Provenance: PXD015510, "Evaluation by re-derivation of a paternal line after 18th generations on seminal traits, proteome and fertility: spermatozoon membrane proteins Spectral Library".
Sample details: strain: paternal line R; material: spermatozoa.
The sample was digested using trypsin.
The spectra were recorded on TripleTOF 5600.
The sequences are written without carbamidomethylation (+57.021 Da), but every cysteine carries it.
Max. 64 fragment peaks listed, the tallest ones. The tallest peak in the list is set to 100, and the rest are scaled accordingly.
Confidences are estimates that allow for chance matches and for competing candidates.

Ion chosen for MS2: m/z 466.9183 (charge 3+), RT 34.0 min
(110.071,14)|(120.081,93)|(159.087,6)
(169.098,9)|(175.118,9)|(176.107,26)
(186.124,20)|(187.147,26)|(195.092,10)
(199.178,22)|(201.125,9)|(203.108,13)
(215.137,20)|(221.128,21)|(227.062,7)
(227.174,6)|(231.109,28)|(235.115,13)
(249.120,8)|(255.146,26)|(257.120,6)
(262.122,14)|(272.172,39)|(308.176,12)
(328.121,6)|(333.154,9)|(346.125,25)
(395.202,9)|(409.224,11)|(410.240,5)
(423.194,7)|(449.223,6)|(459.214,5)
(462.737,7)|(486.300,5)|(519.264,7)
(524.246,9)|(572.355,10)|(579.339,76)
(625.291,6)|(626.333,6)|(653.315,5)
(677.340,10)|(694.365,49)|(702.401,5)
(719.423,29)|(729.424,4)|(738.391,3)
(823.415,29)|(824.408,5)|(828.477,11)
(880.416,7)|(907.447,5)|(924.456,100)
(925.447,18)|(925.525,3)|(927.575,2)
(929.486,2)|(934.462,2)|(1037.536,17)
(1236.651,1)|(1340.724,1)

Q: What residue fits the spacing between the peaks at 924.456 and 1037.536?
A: Gap 113.080: leucine or isoleucine (L/I), residue mass 113.084.

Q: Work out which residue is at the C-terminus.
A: R = arginine.

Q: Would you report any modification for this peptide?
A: No, nothing to report.

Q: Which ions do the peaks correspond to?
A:
y1 +R: 175.118
y2 +P: 272.172
y3 +H: 409.224
y5 +LG: 579.339
y6 +D: 694.365
y7 +E: 823.415
y8 +T: 924.456
y8^2+: 462.737
y9 +I: 1037.536
y9^2+: 519.264
y11^2+ +TL: 626.333
b2 +FT: 249.120
y2-NH3: 255.146
y4-NH3: 449.223
y6-NH3: 677.340
b2-H2O: 231.109
a2: 221.128
internal-LI-CO: 199.178
internal-TL: 215.137
internal-LI: 227.174
internal-TED: 346.125
immonium H: 110.071
immonium F: 120.081

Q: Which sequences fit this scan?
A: {"FTLITEDLGHPR": "secure"}

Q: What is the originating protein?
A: EGF-like domain-containing protein (A0A5F9CDF6), residues 502 to 513.

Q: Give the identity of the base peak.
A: m/z 924.456: y8, the last 8 residues (TEDLGHPR), charge 1+.

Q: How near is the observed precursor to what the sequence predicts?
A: That is an error of +2.0 ppm, since the calculated m/z is 466.9174.